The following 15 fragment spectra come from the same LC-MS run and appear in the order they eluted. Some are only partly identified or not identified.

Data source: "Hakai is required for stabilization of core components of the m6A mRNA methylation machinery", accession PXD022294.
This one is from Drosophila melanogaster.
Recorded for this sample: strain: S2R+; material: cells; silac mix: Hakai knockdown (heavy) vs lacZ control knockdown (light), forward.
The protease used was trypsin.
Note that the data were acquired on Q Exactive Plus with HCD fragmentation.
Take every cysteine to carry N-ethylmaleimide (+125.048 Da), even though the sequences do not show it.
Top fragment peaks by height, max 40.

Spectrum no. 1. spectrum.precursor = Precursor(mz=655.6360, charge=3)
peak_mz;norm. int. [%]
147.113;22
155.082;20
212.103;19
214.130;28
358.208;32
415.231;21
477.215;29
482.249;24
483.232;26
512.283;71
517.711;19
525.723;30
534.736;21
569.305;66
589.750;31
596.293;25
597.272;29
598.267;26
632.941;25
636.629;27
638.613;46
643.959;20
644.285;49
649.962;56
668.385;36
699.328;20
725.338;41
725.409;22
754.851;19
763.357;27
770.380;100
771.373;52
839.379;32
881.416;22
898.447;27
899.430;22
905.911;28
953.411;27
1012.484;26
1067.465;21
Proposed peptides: {"RGPGNNQ[+0.9840]NNNQNSGPGPNK": "50%", "RGPGN[+0.9840]NQNNNQNSGPGPNK": "25%", "RGPGNN[+0.9840]QNNNQNSGPGPNK": "20%"}
Positional isomers that this scan does not fully resolve.
Protein's organism: Drosophila melanogaster
Peak assignments (first sequence): y1 147.113, internal-GP 155.082, internal-PN 212.103, b2 214.130, y3 358.208, y4 415.231, b9++ 477.215, b5 482.249, y5 512.283, b10-NH3++ 525.723, y6 569.305, b11-NH3++ 589.750, b6 596.293, b11++ 598.267, precursor-NH3+++ 649.962, b7 725.338, y8 770.380, b8 839.379, y9-NH3 881.416, y9 898.447, y10 1012.484, b10 1067.465

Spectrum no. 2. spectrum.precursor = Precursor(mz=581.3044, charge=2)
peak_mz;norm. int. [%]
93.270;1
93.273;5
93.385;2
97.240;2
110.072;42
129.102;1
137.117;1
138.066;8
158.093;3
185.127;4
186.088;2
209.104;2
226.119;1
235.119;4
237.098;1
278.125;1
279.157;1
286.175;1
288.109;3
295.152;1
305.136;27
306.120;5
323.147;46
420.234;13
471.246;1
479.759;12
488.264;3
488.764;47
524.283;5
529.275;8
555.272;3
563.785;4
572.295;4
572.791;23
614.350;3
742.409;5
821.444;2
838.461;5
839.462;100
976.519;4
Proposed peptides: {"NAHPQSQITR[+10.0083]": "99%"}
Precursor error: +1.4 ppm
Peak assignments: immonium H 110.072, a2 158.093, y1 185.127, b2 186.088, internal-AH 209.104, internal-PQ 226.119, internal-HP 235.119, y2 286.175, a3 295.152, b3-H2O 305.136, b3-NH3 306.120, b3 323.147, y7++ 420.234, y8-H2O++ 479.759, y8++ 488.764, y9++ 524.283, precursor-H2O++ 572.295, precursor-NH3++ 572.791, y5 614.350, y6 742.409, y7-H2O 821.444, y7 839.462, y8 976.519

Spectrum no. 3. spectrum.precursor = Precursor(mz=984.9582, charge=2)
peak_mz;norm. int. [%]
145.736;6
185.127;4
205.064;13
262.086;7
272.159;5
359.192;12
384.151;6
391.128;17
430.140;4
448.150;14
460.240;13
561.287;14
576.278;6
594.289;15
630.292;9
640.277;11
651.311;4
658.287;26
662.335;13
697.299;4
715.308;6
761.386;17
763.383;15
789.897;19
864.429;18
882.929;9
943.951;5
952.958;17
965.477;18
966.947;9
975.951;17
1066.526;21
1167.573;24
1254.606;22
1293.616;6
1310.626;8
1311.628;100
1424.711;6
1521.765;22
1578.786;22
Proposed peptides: {"M[+15.9949]GGEGPIGSTTTTTTTTSSR[+10.0083]": "99%"}
Precursor error: +1.9 ppm; Protein's organism: Drosophila melanogaster
Peak assignments: y1 185.127, b2 205.064, b3 262.086, y2 272.159, y3 359.192, b5-CH4SO 384.151, b4 391.128, b5-H2O 430.140, b5 448.150, y4 460.240, y5 561.287, b7-CH4SO 594.289, a7 630.292, b7-H2O 640.277, b8-CH4SO 651.311, b7 658.287, y6 662.335, b8-H2O 697.299, b8 715.308, y15++ 761.386, y7 763.383, y16++ 789.897, y8 864.429, y18++ 882.929, precursor-CH4SO++ 952.958, y9 965.477, precursor-H2O++ 975.951, y10 1066.526, y11 1167.573, y12 1254.606, y13-H2O 1293.616, y13 1311.628, y14 1424.711, y15 1521.765, y16 1578.786

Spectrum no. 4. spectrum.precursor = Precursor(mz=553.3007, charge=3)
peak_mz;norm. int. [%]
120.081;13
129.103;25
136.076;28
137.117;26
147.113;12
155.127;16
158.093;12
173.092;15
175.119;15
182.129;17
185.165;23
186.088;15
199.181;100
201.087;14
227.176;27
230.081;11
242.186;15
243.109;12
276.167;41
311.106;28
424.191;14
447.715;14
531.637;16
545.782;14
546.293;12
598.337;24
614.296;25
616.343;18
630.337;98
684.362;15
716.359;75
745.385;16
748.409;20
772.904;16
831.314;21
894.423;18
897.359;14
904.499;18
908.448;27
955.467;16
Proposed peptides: {"LIGDPAK[+8.0142]NQVAM[+15.9949]NPR[+10.0083]": "90%"}
Precursor error: +4.0 ppm
Peak assignments: a2 199.181, b2 227.176, y9++ 546.293, y11-CH4SO++ 598.337, y5 614.296, y11++ 630.337, y13-CH4SO++ 684.362, y13++ 716.359, y14++ 772.904, y8 955.467

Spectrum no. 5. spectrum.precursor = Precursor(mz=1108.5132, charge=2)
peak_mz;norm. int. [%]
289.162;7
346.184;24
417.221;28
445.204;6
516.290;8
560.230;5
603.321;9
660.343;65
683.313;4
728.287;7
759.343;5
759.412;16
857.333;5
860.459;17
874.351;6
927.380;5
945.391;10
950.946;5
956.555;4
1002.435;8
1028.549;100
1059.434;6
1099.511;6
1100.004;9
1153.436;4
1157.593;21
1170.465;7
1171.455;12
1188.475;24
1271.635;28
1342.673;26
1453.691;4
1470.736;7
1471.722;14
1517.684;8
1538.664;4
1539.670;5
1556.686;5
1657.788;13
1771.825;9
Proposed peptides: {"TSQQN[+0.9840]GEQANEPATVGSVAGGGR": "95%", "TSQQNGEQ[+0.9840]ANEPATVGSVAGGGR": "5%"}
Positional isomers that this scan does not fully resolve.
Precursor error: +0.8 ppm; Protein's organism: Drosophila melanogaster
Peak assignments (first sequence): y3 289.162, y4 346.184, y5 417.221, b4 445.204, y6 516.290, b5 560.230, y7 603.321, y8 660.343, b7-H2O 728.287, y9 759.412, b8-NH3 857.333, y10 860.459, b8 874.351, b9-H2O 927.380, b9 945.391, y12 1028.549, b10 1059.434, precursor-H2O++ 1099.511, precursor-NH3++ 1100.004, y13 1157.593, b11-H2O 1170.465, b11-NH3 1171.455, b11 1188.475, y14 1271.635, y15 1342.673, y16-NH3 1453.691, y16 1470.736, b15-H2O 1538.664, b15-NH3 1539.670, b15 1556.686, y19 1771.825

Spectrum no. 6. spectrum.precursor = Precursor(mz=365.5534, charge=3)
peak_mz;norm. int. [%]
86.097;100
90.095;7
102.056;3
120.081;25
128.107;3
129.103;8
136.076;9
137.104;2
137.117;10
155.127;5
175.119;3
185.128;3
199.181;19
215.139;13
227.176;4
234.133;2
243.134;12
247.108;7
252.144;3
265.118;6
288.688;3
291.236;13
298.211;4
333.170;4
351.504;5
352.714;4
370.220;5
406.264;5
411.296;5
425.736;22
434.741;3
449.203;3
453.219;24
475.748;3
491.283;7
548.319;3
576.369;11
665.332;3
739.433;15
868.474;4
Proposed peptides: {"LLEYGLDK[+8.0142]K[+8.0142]": "99%"}
Precursor error: +2.7 ppm
Peak assignments: immonium L/I 86.097, immonium E 102.056, immonium Y 136.076, y1-H2O 137.117, y1 155.127, a2 199.181, internal-LE-CO 215.139, b2 227.176, internal-LE 243.134, internal-DK[+8.0142] 252.144, y5++ 288.688, y2 291.236, y6++ 370.220, y3 406.264, y7-H2O++ 425.736, y7++ 434.741, internal-YGLD 449.203, y8++ 491.283, y5 576.369, y6 739.433, y7 868.474

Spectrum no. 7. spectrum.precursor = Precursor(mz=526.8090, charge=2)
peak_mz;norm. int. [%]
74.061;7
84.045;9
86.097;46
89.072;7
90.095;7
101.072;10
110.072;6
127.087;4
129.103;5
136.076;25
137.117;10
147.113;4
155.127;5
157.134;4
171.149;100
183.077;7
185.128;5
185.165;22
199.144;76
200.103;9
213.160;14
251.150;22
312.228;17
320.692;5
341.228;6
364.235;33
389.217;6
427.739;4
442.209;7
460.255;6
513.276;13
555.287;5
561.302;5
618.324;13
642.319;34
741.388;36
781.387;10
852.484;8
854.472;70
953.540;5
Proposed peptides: {"VVLVEGDSVK[+8.0142]": "99%"}
Precursor error: +2.8 ppm; Protein's organism: Drosophila melanogaster
Peak assignments: immonium E-H2O 84.045, immonium L/I 86.097, y1-H2O 137.117, y1 155.127, a2 171.149, internal-VL-CO 185.165, b2 199.144, internal-VL 213.160, b3 312.228, y3 341.228, y8++ 427.739, y5 513.276, y6 642.319, y7 741.388, y8 854.472, y9 953.540

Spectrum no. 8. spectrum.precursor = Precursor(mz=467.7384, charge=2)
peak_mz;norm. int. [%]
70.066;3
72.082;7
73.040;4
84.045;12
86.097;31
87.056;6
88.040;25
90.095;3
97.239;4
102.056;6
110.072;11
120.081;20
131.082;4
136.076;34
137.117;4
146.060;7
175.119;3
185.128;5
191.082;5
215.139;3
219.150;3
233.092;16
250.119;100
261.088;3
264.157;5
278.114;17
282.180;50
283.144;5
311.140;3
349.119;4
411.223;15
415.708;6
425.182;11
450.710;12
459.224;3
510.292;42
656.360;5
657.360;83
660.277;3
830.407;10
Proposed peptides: {"NYFVEPR[+10.0083]": "99%"}
Precursor error: +4.1 ppm; Protein's organism: Drosophila melanogaster
Peak assignments: immonium P 70.066, immonium V 72.082, immonium E-H2O 84.045, a1 87.056, immonium E 102.056, immonium F 120.081, immonium Y 136.076, y1 185.128, a2 250.119, b2-NH3 261.088, b2 278.114, y2 282.180, internal-YF-CO 283.144, internal-YF 311.140, y3 411.223, b3 425.182, precursor-NH3++ 459.224, y4 510.292, y5 657.360

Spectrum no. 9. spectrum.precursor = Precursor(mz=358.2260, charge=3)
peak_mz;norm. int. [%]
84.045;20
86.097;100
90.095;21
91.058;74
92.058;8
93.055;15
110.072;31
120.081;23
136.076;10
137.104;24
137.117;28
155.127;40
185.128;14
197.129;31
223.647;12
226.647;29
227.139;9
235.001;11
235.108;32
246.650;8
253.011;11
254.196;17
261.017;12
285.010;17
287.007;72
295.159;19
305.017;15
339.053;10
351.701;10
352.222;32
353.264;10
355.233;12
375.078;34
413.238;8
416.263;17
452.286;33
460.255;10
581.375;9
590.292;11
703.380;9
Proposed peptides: {"QLIHDIVVK[+8.0142]": "99%"}
Precursor error: +2.8 ppm
Peak assignments: immonium Q-NH3 84.045, immonium L/I 86.097, immonium H 110.072, y1-H2O 137.117, y1 155.127, b4++ 246.650, y2 254.196, b5-H2O++ 295.159, b6-H2O++ 351.701, precursor-H2O+++ 352.222, y3 353.264, b3 355.233, y7++ 416.263, y5 581.375, b5-NH3 590.292, b6-NH3 703.380

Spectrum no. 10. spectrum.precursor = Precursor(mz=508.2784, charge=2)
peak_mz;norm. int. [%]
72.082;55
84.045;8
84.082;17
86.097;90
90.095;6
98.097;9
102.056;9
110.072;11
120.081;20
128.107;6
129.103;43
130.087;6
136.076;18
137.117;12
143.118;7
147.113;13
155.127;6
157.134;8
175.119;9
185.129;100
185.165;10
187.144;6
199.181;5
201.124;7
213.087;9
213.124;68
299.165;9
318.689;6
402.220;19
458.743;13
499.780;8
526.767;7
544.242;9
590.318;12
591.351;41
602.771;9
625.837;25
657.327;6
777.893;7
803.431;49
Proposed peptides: no reliable match

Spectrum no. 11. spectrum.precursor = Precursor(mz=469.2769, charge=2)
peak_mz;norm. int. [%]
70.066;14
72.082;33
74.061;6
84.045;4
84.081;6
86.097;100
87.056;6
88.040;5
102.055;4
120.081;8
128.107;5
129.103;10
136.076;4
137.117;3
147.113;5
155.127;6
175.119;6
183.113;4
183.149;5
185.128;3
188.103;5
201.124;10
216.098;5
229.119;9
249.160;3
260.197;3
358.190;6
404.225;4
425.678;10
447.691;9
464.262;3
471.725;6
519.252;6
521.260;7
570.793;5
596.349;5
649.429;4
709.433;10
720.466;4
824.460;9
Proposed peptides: {"LDIQEALK[+8.0142]": "65%", "something else": "35%"}
Peak assignments: immonium E-H2O 84.045, immonium L/I 86.097, immonium D 88.040, immonium E 102.055, y1-H2O 137.117, y1 155.127, internal-AL 185.128, a2 201.124, b2 229.119, y5 596.349, y6 709.433, y7 824.460

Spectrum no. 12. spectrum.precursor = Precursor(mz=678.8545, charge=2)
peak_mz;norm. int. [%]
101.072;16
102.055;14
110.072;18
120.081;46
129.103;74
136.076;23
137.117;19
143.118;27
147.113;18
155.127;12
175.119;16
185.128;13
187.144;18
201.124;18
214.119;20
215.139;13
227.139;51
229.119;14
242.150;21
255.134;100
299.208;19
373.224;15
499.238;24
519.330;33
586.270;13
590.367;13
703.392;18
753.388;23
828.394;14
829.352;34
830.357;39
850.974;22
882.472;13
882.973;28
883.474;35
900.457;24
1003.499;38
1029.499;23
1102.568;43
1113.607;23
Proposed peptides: {"[+26.0157]-VEVGNEGQVMLR": "35%", "something else": "65%"}
Peak assignments: immonium Q 101.072, immonium E 102.055, y1 175.119, a2 227.139, b2 255.134, y6 703.392, y9 1003.499, y10 1102.568

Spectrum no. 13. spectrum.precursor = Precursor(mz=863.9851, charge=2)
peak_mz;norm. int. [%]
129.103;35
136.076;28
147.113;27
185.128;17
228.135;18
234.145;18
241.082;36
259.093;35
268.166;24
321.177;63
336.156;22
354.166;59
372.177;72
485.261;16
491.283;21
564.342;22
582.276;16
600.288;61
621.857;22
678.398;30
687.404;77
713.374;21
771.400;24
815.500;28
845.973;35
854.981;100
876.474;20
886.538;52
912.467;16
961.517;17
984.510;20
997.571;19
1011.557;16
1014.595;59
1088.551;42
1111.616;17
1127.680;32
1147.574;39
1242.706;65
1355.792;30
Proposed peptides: {"[+42.0106]-ESIIDIQAKPVAVSSK": "90%"}
Precursor error: +2.5 ppm; Protein's organism: Drosophila melanogaster
Peak assignments: y1-H2O 129.103, y1 147.113, y2 234.145, b2-H2O 241.082, b2 259.093, internal-PVA 268.166, y3 321.177, b3-H2O 354.166, b3 372.177, b4 485.261, y5 491.283, y11++ 564.342, b5-H2O 582.276, b5 600.288, y12++ 621.857, y13++ 678.398, y7 687.404, b6 713.374, y8 815.500, precursor-H2O++ 854.981, y9 886.538, b8 912.467, y10-NH3 997.571, y10 1014.595, y11 1127.680, y12 1242.706, y13 1355.792

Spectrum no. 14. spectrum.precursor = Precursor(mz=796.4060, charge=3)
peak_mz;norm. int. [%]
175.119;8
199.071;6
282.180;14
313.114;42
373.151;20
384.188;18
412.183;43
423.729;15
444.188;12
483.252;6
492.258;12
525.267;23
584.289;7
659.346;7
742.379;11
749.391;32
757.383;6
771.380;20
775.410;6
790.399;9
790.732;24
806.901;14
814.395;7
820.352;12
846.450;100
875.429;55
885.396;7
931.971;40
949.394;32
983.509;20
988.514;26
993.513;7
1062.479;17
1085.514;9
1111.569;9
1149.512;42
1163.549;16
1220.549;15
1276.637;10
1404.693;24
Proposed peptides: {"[+26.0157]-DGNVLLHEMQIQHPTASMIAR": "80%", "something else": "20%"}
Peak assignments: y1 175.119, b2 199.071, b3 313.114, a4 384.188, b4 412.183, y8++ 423.729, y9-H2O++ 483.252, y9++ 492.258, b5 525.267, y13++ 742.379, y7 749.391, b13++ 771.380, b7 775.410, precursor-H2O+++ 790.399, precursor-NH3+++ 790.732, y14++ 806.901, y8 846.450, y15++ 875.429, y16++ 931.971, y9 983.509, y17++ 988.514, y10 1111.569, b10 1163.549, b11 1276.637, b12 1404.693

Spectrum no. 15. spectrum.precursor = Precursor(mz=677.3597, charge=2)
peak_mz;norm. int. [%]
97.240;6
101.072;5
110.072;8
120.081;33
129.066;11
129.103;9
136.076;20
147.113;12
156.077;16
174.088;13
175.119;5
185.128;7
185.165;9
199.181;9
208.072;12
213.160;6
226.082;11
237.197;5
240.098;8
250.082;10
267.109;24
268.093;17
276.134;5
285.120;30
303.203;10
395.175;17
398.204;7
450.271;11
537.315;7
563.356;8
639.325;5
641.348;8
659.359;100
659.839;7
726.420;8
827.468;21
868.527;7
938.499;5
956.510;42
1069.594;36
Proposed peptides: {"[+42.0106]-NQLETYLFGVK": "70%", "something else": "30%"}
Peak assignments: immonium Q 101.072, immonium F 120.081, a1 129.066, y1-H2O 129.103, immonium Y 136.076, y1 147.113, b2-H2O 267.109, b2-NH3 268.093, b2 285.120, y3 303.203, b3 398.204, y4 450.271, y5 563.356, y6 726.420, y7 827.468, y8-H2O 938.499, y8 956.510, y9 1069.594